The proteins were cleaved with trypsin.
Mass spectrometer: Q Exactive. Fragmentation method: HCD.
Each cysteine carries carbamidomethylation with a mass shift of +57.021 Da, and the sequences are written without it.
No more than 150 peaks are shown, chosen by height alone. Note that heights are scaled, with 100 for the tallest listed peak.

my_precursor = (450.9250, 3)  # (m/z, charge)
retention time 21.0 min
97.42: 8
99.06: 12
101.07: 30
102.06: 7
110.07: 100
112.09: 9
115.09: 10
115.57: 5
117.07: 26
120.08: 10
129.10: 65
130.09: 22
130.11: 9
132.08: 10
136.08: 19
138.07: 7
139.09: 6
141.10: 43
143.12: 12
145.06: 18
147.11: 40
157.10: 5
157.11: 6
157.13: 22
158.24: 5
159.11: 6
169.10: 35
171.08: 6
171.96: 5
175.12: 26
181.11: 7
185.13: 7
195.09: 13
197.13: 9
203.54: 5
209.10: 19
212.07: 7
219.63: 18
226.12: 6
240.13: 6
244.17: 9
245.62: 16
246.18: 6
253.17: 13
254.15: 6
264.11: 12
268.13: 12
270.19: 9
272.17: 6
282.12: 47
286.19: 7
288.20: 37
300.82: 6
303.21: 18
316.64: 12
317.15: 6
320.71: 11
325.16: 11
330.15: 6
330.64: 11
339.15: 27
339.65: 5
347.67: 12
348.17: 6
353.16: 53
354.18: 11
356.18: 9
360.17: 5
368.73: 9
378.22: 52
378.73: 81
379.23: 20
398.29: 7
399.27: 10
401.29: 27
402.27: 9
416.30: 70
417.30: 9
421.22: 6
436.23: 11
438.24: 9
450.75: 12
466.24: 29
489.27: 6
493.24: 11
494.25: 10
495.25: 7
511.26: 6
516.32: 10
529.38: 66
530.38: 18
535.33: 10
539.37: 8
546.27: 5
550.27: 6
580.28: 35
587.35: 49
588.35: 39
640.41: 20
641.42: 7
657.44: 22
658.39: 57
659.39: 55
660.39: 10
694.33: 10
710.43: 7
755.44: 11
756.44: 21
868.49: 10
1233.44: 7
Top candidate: SGHALNNQLLRK
Estimated confidence: 99%
Modified residues: none
Molecular formula: C57H99N21O17
Calculated mass: 1349.7528 Da
Explained intensity: 43%
Order not shown by the fragments: S1-G2, L10-R11
Identified fragments: y1 at 147.11, y3 at 416.30, y4 at 529.38, y5 at 657.44, y9(2+) at 535.33, b2 at 145.06, b3 at 282.12, b4 at 353.16, b5 at 466.24, b6 at 580.28, b7 at 694.33, b7(2+) at 347.67, y1-18 at 129.10, y1-17 at 130.09, y2-17 at 286.19, y3-18 at 398.29, y3-17 at 399.27, y5-17 at 640.41, y5-17(2+) at 320.71, y7-17 at 868.49, b3-18 at 264.11, b7-17(2+) at 339.15, a2 at 117.07, a4 at 325.16, a5 at 438.24, internal-HALN at 436.23, immonium Q at 101.07, immonium H at 110.07, immonium R-17 at 112.09, y1-18 13C at 130.11, b7(2+) 13C at 348.17, y3 13C at 417.30, y4 13C at 530.38, y5-17 13C at 641.42